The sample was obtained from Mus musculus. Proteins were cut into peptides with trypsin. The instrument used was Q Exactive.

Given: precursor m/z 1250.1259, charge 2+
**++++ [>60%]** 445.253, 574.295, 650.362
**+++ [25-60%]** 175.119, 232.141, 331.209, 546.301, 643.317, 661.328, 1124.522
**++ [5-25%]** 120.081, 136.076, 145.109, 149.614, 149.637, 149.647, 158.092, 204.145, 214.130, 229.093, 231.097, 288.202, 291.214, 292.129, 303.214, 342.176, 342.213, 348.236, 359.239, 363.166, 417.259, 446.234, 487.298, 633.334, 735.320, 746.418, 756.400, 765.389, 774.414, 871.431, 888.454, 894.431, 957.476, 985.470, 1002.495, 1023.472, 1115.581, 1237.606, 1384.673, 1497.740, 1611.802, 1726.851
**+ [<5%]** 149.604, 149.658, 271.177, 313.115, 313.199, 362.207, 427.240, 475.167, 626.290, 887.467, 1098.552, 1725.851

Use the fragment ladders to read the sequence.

Precursor neutral mass is 2498.237 Da (m/z 1250.1259, charge state 2+).

y series, reading in from the C-terminus, initial value water plus a proton (19.018):
y1 175.119: +156.101 = R
y2 288.202: +113.083 = L/I
y3 359.239: +71.037 = A
y4 487.298: +128.059 = Q
y5 650.362: +163.064 = Y
y6 765.389: +115.027 = D
y7 894.431: +129.042 = E
y8 1023.472: +129.041 = E
y9 1124.522: +101.050 = T
y10 1237.606: +113.084 = L/I
y11 1384.673: +147.067 = F
y13 1611.802: +227.129 = a gap, perhaps A + R, or L/I + N, or Q + V
y14 1725.851: +114.049 = N
Final y -> MH+: 773.39 = a stretch of undetermined residues

b ions, from the N-terminus, starting at a proton (1.007):
b1 232.141: +231.134 = S with the terminal +144.10
b2 331.209: +99.068 = V
b3 445.253: +114.044 = N
b4 574.295: +129.042 = E
b5 661.328: +87.033 = S
b6 774.414: +113.086 = L/I
b7 888.454: +114.040 = N
b8 1002.495: +114.041 = N
b9 1115.581: +113.086 = L/I

The matched peptide is [+144.1021]-SVNESLNNLFITEEDYQALR, calculated mass 2498.241 Da. The mass differences alone cannot distinguish L from I.

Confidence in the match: 99%
What each peak is:
y1: 175.12
y2: 288.20
y3: 359.24
y4: 487.30
y5: 650.36
y6: 765.39
y7: 894.43
y8: 1023.47
y9: 1124.52
y10: 1237.61
y11: 1384.67
y13: 1611.80
y14: 1725.85
b1: 232.14
b2: 331.21
b3: 445.25
b4: 574.30
b5: 661.33
b6: 774.41
b7: 888.45
b8: 1002.50
b9: 1115.58
y1-NH3: 158.09
y2-NH3: 271.18
y3-NH3: 342.21
y5-NH3: 633.33
b2-H2O: 313.20
b3-H2O: 427.24
b5-H2O: 643.32
b6-H2O: 756.40
b7-NH3: 871.43
b8-NH3: 985.47
b9-NH3: 1098.55
a1: 204.15
a2: 303.21
a3: 417.26
a4: 546.30
a6: 746.42
int NN: 229.09
int TE: 231.10
int YQ: 292.13
int LNN: 342.18
int FIT: 362.21
int YQA: 363.17
int TEED: 475.17
imm F: 120.08
imm Y: 136.08
cleaved tag: 145.11
y14 iso1: 1726.85